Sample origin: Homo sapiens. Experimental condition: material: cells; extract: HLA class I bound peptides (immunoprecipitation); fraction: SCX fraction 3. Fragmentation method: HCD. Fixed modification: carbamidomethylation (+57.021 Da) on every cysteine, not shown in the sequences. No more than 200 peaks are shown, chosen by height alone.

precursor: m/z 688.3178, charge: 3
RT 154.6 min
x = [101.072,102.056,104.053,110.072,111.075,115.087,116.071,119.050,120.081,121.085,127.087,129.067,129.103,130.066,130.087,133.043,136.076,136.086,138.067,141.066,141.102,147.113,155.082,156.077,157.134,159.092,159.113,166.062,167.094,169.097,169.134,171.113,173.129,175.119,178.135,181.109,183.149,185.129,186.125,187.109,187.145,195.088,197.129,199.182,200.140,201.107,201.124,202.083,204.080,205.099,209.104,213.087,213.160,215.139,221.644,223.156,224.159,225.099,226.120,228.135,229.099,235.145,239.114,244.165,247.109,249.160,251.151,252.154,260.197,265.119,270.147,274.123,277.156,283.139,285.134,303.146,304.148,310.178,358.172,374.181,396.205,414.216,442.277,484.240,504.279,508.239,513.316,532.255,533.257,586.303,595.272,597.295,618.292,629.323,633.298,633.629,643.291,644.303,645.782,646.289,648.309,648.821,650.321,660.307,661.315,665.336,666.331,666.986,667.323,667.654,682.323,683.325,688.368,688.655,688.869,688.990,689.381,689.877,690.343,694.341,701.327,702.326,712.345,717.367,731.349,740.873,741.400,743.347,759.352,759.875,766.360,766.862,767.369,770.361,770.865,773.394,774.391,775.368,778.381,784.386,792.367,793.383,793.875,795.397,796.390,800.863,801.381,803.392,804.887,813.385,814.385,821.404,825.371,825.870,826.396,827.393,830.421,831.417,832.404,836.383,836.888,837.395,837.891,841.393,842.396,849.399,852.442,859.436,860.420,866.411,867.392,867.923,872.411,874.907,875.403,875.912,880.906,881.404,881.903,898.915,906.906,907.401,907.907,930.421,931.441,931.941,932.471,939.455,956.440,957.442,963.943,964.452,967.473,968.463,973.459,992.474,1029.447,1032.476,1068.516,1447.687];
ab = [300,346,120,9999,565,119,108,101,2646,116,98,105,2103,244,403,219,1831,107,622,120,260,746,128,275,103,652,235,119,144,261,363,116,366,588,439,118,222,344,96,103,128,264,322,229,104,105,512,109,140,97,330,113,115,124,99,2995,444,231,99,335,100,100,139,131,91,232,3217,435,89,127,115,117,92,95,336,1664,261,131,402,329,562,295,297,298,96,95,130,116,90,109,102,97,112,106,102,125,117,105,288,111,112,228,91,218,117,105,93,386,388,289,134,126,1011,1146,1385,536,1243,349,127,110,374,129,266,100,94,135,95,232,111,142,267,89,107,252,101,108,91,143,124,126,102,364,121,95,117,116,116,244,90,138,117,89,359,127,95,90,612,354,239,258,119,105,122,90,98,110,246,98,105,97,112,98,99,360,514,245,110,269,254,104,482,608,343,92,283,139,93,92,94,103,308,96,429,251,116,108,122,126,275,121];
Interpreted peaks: 101.07 (immonium Q), 104.05 (immonium M), 110.07 (immonium H), 111.08 (immonium H 13C), 120.08 (immonium F), 121.09 (immonium F 13C), 136.08 (immonium Y), 167.09 (internal-HG-28), 171.11 (internal-GI), 181.11 (internal-AH-28), 195.09 (internal-HG), 209.10 (internal-AH), 223.16 (a2), 224.16 (a2 13C), 239.11 (internal-TH), 247.11 (internal-YT-18), 249.16 (internal-LY-28), 251.15 (b2), 252.15 (b2 13C), 265.12 (internal-YT), 277.16 (internal-LY), 285.13 (y2-18), 303.15 (y2), 304.15 (y2 13C), 358.17 (internal-QSAA), 374.18 (y3), 396.21 (b3-18), 414.22 (b3), 484.24 (y9^2), 532.26 (y5), 586.30 (b5), 643.29 (y6-17), 645.78 (b11^2), 646.29 (b11^2 13C), 660.31 (y6), 661.32 (y6 13C), 666.99 (prec-64^3), 667.32 (prec-64^3 13C), 667.65 (prec-64^3 13C2), 682.32 (prec-18^3), 701.33 (b6), 702.33 (b6 13C), 766.36 (b13^2), 766.86 (b13^2 13C), 767.37 (b13^2 13C2), 773.39 (y7), 774.39 (y7 13C), 800.86 (b14-18^2), 813.39 (y8-17), 814.39 (y8-17 13C), 825.37 (y15^2), 825.87 (y15^2 13C), 830.42 (y8), 831.42 (y8 13C), 836.38 (b15-18^2), 836.89 (b15-18^2 13C), 837.40 (b15-18^2 13C2), 837.89 (b15-18^2 13C3), 872.41 (b16-17^2), 874.91 (y16-64^2), 875.40 (y16-64^2 13C), 875.91 (y16-64^2 13C2), 880.91 (b16^2), 906.91 (y16^2), 907.40 (y16^2 13C), 907.91 (y16^2 13C2), 967.47 (y9), 1032.48 (b9-64), 1068.52 (y10)
Likeliest peptide: HLYTADM(+15.99)FTHGIQSAAHF
Match confidence: secure
Alternatives: none
Modifications: oxidation on M7; Elemental formula: C93H131N25O27S; Theoretical neutral mass: 2061.9367 Da; Precursor mass error: -2.5 ppm; Intensity explained: 56%; Bonds covered: 12 of 17; Source protein: Thioredoxin domain-containing protein 5 (TXNDC5, Q8NBS9); Position in protein: 64-81; Organism: Homo sapiens